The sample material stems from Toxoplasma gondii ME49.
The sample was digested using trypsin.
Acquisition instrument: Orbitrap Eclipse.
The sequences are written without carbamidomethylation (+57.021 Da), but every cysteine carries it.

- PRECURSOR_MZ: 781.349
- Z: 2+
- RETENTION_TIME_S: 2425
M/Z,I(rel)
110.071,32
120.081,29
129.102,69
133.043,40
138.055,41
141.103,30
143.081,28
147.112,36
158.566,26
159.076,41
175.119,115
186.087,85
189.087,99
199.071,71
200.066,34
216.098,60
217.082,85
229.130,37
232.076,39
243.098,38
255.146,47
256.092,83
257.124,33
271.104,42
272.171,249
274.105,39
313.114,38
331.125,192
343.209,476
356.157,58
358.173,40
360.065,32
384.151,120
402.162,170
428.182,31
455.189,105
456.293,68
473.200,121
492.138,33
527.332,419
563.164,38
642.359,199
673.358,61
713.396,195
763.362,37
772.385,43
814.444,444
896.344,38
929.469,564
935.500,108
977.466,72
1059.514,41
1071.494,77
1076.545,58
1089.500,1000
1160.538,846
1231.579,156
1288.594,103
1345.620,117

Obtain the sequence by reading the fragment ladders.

The precursor ion (m/z 781.349, charge 2+) has a neutral mass of 1560.683 Da.

For the y series, read from the C-terminus and start from water plus a proton (19.018):
y1 175.119: +156.101 = R
y2 272.171: +97.052 = P
y3 343.209: +71.038 = A
y4 456.293: +113.084 = L/I
y5 527.332: +71.039 = A
y6 642.359: +115.027 = D
y7 713.396: +71.037 = A
y8 814.444: +101.048 = T
y9 929.469: +115.025 = D
y10 1089.500: +160.031 = C(+57.02)
y11 1160.538: +71.038 = A
y12 1231.579: +71.041 = A
y13 1288.594: +57.015 = G
y14 1345.620: +57.026 = G
From the last y ion up to MH+: 216.07 = maybe D + T, or E + S; order not shown

b ladder as read from the N-terminus, with a proton (1.007) as the base:
b2 217.082: +216.075 = maybe D + T, or E + S; order not shown
b3 274.105: +57.023 = G
b4 331.125: +57.020 = G
b5 402.162: +71.037 = A
b6 473.200: +71.038 = A

These steps get as far as {216.075}GGAACDTADALAPR, leaving the gaps open. L is written for L/I.

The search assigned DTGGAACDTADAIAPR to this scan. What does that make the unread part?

216.075: DT, 216.075 by calculation
Its calculated mass is 1560.684 Da, and the precursor gives 1560.683.

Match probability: 0.99
Ions assigned: {"y1": 175.119, "y2": 272.171, "y3": 343.209, "y4": 456.293, "y5": 527.332, "y6": 642.359, "y7": 713.396, "y8": 814.444, "y9": 929.469, "y10": 1089.500, "y11": 1160.538, "y12": 1231.579, "y13": 1288.594, "y14": 1345.620, "b2": 217.082, "b3": 274.105, "b4": 331.125, "b5": 402.162, "b6": 473.200, "y2-NH3": 255.146, "y10-H2O": 1071.494, "b2-H2O": 199.071, "b3-H2O": 256.092, "b4-H2O": 313.114, "b5-H2O": 384.151, "b6-H2O": 455.189, "a2": 189.087, "AA internal": 143.081, "TG internal": 159.076, "GGA internal": 186.087, "TGG internal": 216.098, "AC internal": 232.076, "GGAA internal": 257.124, "immonium C(cam)": 133.043}